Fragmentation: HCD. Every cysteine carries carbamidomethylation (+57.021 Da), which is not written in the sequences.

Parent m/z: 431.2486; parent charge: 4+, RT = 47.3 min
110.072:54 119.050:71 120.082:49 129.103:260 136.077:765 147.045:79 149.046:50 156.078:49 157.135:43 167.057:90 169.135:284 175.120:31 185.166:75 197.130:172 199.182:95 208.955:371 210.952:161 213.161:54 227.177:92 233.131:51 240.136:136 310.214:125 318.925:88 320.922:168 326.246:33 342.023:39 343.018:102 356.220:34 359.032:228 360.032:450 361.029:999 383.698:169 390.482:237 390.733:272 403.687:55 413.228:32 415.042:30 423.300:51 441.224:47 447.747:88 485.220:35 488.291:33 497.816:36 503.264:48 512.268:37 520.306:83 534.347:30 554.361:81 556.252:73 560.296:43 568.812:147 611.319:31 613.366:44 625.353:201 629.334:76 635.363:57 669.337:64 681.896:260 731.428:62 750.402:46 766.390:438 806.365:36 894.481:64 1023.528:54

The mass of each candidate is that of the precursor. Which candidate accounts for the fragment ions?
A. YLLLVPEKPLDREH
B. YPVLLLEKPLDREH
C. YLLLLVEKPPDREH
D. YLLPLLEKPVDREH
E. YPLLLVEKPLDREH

B, namely YPVLLLEKPLDREH. Ion matches (b and y): 11 for A, 15 for B, 4 for C, 4 for D and 12 for E.

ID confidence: 99%
Fragment annotation: 136.077: immonium Y, 766.390: y6, 390.733: y13 4+ 13C, 681.896: y11 2+, 390.482: y13 4+, 625.353: y10 2+, 383.698: y6 2+, 568.812: y9 2+, 310.214: PVL internal, 447.747: y7 2+, 520.306: y13 3+, 556.252: y4, 669.337: y5, 894.481: y7, 731.428: y12 2+, 110.072: immonium H, 1023.528: y8, 423.300: PVLL internal, 233.131: a2, 156.078: y1, 503.264: y8-H2O 2+, 441.224: y3, 560.296: y9-NH3 2+, 512.268: y8 2+, 356.220: LLE internal, 326.246: VLL internal, 611.319: PLDRE internal